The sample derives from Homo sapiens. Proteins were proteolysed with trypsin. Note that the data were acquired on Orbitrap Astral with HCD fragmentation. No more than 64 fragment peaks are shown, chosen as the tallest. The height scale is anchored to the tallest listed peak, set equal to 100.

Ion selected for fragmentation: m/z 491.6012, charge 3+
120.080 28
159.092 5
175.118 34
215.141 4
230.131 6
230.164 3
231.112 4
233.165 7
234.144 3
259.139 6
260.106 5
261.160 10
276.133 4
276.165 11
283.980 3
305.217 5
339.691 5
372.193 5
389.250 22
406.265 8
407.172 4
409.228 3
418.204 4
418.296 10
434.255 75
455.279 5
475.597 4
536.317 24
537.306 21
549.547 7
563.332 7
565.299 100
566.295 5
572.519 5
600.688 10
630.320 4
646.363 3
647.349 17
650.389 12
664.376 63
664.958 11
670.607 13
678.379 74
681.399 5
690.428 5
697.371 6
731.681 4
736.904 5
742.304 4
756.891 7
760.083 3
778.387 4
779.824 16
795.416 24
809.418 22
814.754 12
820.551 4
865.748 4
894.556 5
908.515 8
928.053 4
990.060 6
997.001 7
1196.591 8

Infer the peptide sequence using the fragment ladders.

A neutral mass of 1471.782 Da follows from the precursor at m/z 491.6012 with charge 3+.

y-ion series, C-terminus onward, starting at 19.018 (water plus a proton):
y1 175.118: +156.100 = R
y2 276.165: +101.047 = T
y3 389.250: +113.085 = L/I
y4 536.317: +147.067 = F
y5 664.376: +128.059 = Q
y6 795.416: +131.040 = M
Taking the last y ion from MH+ leaves 677.37 = residues left unassigned

Starting from a proton (1.007), the b series reads from the N-terminus:
b1 434.255: +433.248 = E with the terminal +304.21
b2 565.299: +131.044 = M
b3 678.379: +113.080 = L/I
b4 809.418: +131.039 = M

Match: [+304.2071]-EMIMQFITR, calculated mass 1471.785 Da. These steps cannot tell L from I.

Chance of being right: 99%
Ion assignments:
120.080: F immonium
175.118: y(1)+
233.165: internal FI-CO
259.139: y(2)-NH3+
260.106: internal MQ
261.160: internal FI
276.133: internal QF
276.165: y(2)+
389.250: y(3)+
406.265: a(1)+
407.172: internal MQF
434.255: b(1)+
536.317: y(4)+
537.306: a(2)+
565.299: b(2)+
646.363: y(5)-H2O+
647.349: y(5)-NH3+
650.389: a(3)+
664.376: y(5)+
678.379: b(3)+
778.387: y(6)-NH3+
795.416: y(6)+
809.418: b(4)+